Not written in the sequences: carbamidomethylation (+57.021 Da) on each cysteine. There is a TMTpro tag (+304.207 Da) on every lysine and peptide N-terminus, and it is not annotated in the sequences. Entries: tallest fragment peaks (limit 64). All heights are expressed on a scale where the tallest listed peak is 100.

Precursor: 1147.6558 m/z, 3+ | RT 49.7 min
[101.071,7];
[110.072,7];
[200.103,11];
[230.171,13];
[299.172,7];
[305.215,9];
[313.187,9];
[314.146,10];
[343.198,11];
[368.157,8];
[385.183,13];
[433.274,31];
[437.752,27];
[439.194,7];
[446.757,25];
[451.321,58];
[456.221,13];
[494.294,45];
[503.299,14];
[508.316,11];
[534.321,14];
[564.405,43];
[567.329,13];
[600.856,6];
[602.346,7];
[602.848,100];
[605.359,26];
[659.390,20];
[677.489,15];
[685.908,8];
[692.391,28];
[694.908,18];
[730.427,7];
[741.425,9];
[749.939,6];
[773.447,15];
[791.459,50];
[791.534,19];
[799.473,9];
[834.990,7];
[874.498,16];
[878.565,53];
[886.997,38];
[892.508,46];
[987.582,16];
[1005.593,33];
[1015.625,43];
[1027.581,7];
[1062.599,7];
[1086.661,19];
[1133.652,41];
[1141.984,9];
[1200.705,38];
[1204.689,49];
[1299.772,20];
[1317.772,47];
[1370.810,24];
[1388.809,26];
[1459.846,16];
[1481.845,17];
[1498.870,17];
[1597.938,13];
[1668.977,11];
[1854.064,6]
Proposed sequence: QTASVTLQAIAAQNAAVQAVNAHSNILK
Est. probability: 99%
Molecular formula: C137[13C]14H256N40[15N]4O46; Calculated mass: 3439.9396 Da; Precursor mass error: +1.7 ppm; Explained intensity: 74%; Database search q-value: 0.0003; Species: Homo sapiens; Residues whose order the peaks leave open: N14-A15
Explained peaks: y1 = 451.321 | y2 = 564.405 | y3 = 677.489 | y4 = 791.534 | y5 = 878.565 | y6 = 1015.625 | y6²⁺ = 508.316 | y7 = 1086.661 | y8 = 1200.705 | y8²⁺ = 600.856 | y9 = 1299.772 | y10 = 1370.810 | y10²⁺ = 685.908 | y11 = 1498.870 | y11²⁺ = 749.939 | y12 = 1597.938 | y12²⁺ = 799.473 | y13 = 1668.977 | y13²⁺ = 834.990 | y15 = 1854.064 | y18²⁺ = 1062.599 | b1 = 433.274 | b2 = 534.321 | b3 = 605.359 | b4 = 692.391 | b5 = 791.459 | b6 = 892.508 | b7 = 1005.593 | b8 = 1133.652 | b9 = 1204.689 | b10 = 1317.772 | b11 = 1388.809 | b12 = 1459.846 | y11-NH3 = 1481.845 | y11-NH3²⁺ = 741.425 | b5-H2O = 773.447 | b6-H2O = 874.498 | b7-H2O = 987.582 | precursor-NH3³⁺ = 1141.984 | int(QA) = 200.103 | int(AVQ) = 299.172 | int(LQA) = 313.187 | int(AQN) = 314.146 | int(TLQ) = 343.198 | int(AAQN) = 385.183 | imm. Q = 101.071 | imm. H = 110.072 | intact tag = 305.215

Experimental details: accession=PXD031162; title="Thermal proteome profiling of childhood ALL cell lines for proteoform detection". The sample originates from Homo sapiens. Recorded for this sample: material: cells; health: childhood B cell precursor acute lymphoblastic leukemia; extract: soluble protein after heat treatment; fraction: 57. The protease here was trypsin. Data were collected with HCD fragmentation on Q Exactive HF.